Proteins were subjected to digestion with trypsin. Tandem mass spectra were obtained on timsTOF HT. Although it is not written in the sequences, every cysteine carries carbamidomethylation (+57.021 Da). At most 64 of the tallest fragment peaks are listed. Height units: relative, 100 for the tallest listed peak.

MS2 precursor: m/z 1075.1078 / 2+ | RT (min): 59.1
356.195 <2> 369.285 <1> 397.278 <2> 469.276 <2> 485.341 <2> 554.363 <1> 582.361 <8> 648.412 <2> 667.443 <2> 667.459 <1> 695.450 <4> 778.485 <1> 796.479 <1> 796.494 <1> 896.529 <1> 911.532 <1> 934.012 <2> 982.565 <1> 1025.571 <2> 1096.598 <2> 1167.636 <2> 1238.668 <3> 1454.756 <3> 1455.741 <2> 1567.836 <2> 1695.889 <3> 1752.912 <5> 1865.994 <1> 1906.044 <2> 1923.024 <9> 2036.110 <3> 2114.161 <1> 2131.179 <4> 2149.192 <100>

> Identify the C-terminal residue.
Lysine, symbol K.

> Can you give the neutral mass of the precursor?
2148.201 Da = 2 × (m/z − 1.00728).

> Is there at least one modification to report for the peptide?
Modifications to report: none.

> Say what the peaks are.
485.341 → y4
648.412 → y5
896.529 → y7
1025.571 → y8
1096.598 → y9
1167.636 → y10
1238.668 → y11
1454.756 → y13
1567.836 → y14
1695.889 → y16
1752.912 → y17
1865.994 → y18
1923.024 → y19
2036.110 → y20
397.278 → b4
582.361 → b7
695.450 → b8
796.494 → b9
911.532 → b10
982.565 → b11
1906.044 → b19
778.485 → b9-H2O
369.285 → a4
554.363 → a7
2149.192 → parent

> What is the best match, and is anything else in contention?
{"LIGIGGAITDAAAETFYKLPK": "99%"}

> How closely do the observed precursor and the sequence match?
Theoretical m/z = 1075.0988, thus error = +8.4 ppm.